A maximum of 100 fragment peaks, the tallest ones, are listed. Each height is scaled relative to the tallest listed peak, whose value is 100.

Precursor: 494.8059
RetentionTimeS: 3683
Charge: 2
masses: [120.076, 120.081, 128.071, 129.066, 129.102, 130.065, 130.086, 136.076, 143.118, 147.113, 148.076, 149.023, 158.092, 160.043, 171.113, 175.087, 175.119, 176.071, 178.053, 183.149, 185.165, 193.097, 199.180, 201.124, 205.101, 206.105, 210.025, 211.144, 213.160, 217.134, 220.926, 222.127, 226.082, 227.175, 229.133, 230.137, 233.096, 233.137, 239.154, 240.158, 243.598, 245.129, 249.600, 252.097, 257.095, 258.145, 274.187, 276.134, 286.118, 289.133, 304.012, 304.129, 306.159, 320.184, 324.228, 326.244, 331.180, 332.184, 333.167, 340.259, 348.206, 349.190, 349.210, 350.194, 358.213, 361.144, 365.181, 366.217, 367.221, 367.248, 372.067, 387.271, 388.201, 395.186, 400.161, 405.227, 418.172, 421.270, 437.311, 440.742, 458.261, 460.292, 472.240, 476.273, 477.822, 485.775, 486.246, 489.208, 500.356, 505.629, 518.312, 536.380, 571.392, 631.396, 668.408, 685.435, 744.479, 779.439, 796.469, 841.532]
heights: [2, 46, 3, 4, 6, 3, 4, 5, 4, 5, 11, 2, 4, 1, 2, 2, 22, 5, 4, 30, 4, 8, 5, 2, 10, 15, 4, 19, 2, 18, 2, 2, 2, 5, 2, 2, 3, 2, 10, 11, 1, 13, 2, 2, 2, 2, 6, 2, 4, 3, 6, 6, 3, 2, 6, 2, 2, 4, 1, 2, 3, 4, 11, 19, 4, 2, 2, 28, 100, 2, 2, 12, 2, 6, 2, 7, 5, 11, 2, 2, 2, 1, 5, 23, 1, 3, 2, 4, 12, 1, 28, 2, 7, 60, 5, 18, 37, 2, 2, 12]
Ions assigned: immonium F (120.081), y(1)-17 (158.092), y(1) (175.119), a(2) (217.134), b(2) (245.129), y(2)-17 (289.133), y(2) (306.159), int(PII) (324.228), int(ILV) (326.244), int(IIL) (340.259), b(3) (358.213), y(3)-17 (388.201), y(3) (405.227), y(7)(2+) (421.270), int(PIIL) (437.311), y(4) (518.312), int(PIILV) (536.380), y(5) (631.396), y(6) (744.479), y(7) (841.532)
Ranking:
1. FPIILVMR - 99%
Modified residues: none
Formula: C48H81N11O9S
Share of listed intensity explained: 35%
Bond coverage: 7 of 7
Observed mass: 987.597 Da
Stretches of unproven order: none

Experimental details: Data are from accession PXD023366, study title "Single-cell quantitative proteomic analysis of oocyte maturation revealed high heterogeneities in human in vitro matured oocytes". Biological source: Homo sapiens. Single-cell label-free proteomics compared human oocytes at the germinal vesicle (immature) stage with metaphase II oocytes matured in vitro or in vivo, to describe protein changes during maturation and heterogeneity of in vitro matured oocytes. Several oocytes were often taken from the same donor. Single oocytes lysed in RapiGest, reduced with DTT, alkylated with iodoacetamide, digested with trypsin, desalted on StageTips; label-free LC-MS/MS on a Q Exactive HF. Recorded for this sample: material: oocyte (single cell); time: metaphase II; treatment: in vivo maturation. Proteolysis: trypsin. Instrument: Q Exactive HF; fragmentation: HCD.